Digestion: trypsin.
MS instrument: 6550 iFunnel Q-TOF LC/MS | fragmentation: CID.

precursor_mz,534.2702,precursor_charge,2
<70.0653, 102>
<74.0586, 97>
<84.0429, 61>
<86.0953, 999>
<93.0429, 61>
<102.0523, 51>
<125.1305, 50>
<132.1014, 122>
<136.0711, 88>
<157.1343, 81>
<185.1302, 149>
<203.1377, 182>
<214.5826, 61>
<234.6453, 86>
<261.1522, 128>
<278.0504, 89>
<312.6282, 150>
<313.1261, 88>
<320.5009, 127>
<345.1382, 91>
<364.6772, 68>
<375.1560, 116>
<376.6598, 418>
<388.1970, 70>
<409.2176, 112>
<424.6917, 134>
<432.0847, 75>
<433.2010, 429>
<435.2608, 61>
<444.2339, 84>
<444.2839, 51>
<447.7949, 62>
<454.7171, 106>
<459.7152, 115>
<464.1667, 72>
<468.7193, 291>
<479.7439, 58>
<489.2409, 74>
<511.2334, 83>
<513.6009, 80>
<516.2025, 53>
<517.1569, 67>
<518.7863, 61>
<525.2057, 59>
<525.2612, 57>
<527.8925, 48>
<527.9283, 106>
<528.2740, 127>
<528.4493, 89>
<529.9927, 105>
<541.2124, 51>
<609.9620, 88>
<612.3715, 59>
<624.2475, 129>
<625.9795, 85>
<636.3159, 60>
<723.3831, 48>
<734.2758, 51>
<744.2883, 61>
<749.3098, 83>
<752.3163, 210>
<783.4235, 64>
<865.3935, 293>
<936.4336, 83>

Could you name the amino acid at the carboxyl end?
It is leucine or isoleucine (L/I).

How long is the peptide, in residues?
Number of residues: 10.

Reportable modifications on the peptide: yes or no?
Yes, this peptide has carbamidomethylation on C3.

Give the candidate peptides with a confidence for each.
HGC[+57.0215]TPAQLAL [0.95]

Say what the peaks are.
y1 at 132.1014, y2 at 203.1377, y4 at 444.2839, y6 at 612.3715, b6 at 624.2475, b6++ at 312.6282, b7 at 752.3163, b7++ at 376.6598, b8 at 865.3935, b8++ at 433.2010, b9 at 936.4336, b9++ at 468.7193, b8-NH3++ at 424.6917, b9-H2O++ at 459.7152, precursor-H2O++ at 525.2612, Imm-P at 70.0653, Imm-T at 74.0586, Imm-Q-NH3 at 84.0429, Imm-L/I at 86.0953

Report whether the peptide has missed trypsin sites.
There are none.